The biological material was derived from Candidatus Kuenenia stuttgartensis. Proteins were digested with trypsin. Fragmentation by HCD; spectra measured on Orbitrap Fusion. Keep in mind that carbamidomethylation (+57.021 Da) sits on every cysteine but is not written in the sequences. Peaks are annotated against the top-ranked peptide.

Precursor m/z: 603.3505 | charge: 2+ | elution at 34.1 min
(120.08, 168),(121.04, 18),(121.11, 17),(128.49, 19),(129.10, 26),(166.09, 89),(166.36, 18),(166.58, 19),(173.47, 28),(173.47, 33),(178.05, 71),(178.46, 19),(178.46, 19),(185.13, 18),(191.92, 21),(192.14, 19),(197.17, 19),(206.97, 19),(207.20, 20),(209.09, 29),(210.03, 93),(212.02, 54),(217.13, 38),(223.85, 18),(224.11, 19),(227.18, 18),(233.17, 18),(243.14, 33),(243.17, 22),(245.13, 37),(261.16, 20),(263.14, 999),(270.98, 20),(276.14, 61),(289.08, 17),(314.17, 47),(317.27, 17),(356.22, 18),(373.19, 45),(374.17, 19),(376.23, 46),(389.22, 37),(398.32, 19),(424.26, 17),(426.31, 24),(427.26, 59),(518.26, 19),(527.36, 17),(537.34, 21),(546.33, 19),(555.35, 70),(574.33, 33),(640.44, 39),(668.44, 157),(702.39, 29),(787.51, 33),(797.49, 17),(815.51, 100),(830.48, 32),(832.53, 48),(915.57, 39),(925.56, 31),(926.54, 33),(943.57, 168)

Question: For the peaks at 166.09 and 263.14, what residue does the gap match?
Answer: Here the gap is 97.05, a match for proline (P) with its residue mass of 97.05.

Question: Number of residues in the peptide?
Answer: Peptide length = 10 residues.

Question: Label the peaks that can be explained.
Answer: 166.09 = y1, 263.14 = y2, 426.31 = b4, 555.35 = b5, 668.44 = b6, 815.51 = b7, 943.57 = b8, 245.13 = y2-H2O, 373.19 = y3-H2O, 374.17 = y3-NH3, 537.34 = b5-H2O, 797.49 = b7-H2O, 925.56 = b8-H2O, 926.54 = b8-NH3, 398.32 = a4, 527.36 = a5, 640.44 = a6, 787.51 = a7, 915.57 = a8, 185.13 = int(IA), 233.17 = int(LF-CO), 243.14 = int(LE), 261.16 = int(LF), 276.14 = int(FQ), 314.17 = int(ALE), 356.22 = int(LEL), 389.22 = int(LFQ), 427.26 = int(IALE), 518.26 = int(ELFQ), 120.08 = immonium F

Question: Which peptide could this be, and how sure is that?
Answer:
  KIALELFQPF - almost certain